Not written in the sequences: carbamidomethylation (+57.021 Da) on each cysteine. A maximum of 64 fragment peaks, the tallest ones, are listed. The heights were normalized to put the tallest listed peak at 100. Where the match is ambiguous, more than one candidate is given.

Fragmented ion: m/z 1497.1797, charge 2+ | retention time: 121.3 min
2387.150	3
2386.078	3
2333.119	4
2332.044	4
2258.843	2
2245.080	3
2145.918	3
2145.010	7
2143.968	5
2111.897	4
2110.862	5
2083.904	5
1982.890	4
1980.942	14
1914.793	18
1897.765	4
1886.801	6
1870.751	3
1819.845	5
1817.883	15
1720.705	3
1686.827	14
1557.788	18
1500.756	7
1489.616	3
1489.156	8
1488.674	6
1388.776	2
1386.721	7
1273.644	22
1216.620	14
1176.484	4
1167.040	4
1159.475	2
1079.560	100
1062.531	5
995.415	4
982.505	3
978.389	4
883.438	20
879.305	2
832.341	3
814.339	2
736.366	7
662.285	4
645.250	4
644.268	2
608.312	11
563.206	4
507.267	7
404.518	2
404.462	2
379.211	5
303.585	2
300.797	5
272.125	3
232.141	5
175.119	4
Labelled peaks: [(175.119, "y1+ +R"), (232.141, "y2+ +G"), (379.211, "y3+ +F"), (507.267, "y4+ +Q"), (608.312, "y5+ +T"), (736.366, "y6+ +Q"), (883.438, "y7+ +F"), (982.505, "y8+ +V"), (1079.560, "y9+ +P"), (1216.620, "y10+ +H"), (1273.644, "y11+ +G"), (1386.721, "y12+ +L"), (1500.756, "y13+ +N"), (1557.788, "y14+ +G"), (1686.827, "y15+ +E"), (1817.883, "y16+ +M"), (1980.942, "y17+ +Y"), (2143.968, "y18+ +Y"), (2245.080, "y19+ +T"), (2332.044, "y20+ +S"), (272.125, "b3+ +VGD"), (662.285, "b6+ +FNE"), (1176.484, "b10+"), (1720.705, "b15+"), (1914.793, "b17+ +GH"), (2386.078, "b21+"), (1062.531, "y9-NH3+"), (644.268, "b6-H2O+"), (645.250, "b6-NH3+"), (832.341, "b8-H2O+"), (995.415, "b9-H2O+"), (1159.475, "b10-NH3+"), (1897.765, "b17-NH3+"), (1886.801, "a17+"), (1488.674, "prec-NH3++")]
Top candidate: VGDFNESTYYMEGNLGHPVFQTQFGR (very high, 99%)
Calculated mass: 2992.3450 Da
Bonds covered: 21 of 25
From protein: Beta-ureidopropionase (Upb1, Q03248)
Residues: 202-227
Neutral mass: 2992.345 Da
Order not shown by the fragments: V1-D3, F4-E6

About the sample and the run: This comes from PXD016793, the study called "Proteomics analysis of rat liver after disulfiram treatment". The sample originates from Rattus norvegicus. Sample details: strain: Sprague-Dawley; material: liver; treatment: none (standard diet alone); dose: 0 mg/kg body weight; medium: standard diet; time: 12 weeks. Digested with trypsin. These are HCD spectra acquired on Q Exactive.